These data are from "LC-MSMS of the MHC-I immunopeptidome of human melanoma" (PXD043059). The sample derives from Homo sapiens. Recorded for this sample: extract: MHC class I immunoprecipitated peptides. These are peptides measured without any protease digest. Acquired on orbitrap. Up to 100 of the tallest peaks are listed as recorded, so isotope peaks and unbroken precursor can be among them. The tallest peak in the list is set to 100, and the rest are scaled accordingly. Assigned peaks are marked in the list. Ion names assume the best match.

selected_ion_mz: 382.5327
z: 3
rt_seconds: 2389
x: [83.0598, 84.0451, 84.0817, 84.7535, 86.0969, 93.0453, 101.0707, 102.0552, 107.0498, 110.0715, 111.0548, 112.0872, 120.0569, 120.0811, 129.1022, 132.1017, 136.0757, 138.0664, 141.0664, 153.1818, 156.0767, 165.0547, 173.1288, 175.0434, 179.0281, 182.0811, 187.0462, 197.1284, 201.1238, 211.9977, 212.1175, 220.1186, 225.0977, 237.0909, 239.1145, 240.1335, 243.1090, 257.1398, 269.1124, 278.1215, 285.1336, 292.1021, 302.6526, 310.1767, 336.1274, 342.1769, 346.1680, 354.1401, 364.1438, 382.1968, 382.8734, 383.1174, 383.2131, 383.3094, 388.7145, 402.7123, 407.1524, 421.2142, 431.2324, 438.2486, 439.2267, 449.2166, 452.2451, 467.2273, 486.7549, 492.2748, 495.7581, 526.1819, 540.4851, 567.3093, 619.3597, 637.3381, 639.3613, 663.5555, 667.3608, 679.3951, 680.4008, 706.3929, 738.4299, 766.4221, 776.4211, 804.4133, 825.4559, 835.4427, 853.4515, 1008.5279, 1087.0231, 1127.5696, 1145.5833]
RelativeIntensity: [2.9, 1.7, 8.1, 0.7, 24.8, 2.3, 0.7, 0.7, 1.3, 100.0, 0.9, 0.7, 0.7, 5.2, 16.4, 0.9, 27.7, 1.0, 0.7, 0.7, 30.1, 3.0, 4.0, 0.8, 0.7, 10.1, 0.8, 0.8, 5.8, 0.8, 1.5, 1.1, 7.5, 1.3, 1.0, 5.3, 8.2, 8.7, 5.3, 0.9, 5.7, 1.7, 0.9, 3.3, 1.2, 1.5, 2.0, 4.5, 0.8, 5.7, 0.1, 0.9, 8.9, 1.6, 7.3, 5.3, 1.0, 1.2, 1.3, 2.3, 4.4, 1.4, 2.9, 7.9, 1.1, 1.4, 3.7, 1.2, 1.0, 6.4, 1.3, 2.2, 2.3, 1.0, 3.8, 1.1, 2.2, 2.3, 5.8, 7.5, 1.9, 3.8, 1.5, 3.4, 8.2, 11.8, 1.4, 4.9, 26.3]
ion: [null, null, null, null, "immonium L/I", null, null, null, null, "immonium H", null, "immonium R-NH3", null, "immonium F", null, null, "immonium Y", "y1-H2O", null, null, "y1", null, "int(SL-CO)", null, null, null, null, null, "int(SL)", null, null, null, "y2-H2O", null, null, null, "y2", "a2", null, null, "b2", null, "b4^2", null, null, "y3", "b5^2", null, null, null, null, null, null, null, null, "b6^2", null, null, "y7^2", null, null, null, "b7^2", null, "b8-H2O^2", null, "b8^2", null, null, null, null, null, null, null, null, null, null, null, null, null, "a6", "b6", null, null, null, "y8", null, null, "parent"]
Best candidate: HFYRSLVSH
Reliability: confident
PTMs: none
Elemental formula: C53H76N16O13
Calculated monoisotopic mass: 1144.5778 Da
Precursor mass error: -1.3 ppm
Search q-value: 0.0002
Protein match: Calcium release-activated calcium channel protein 1 (ORAI1, Q96D31)
Position in protein: 256-264
Protein's organism: Homo sapiens
Order taken from the database: Y3-R4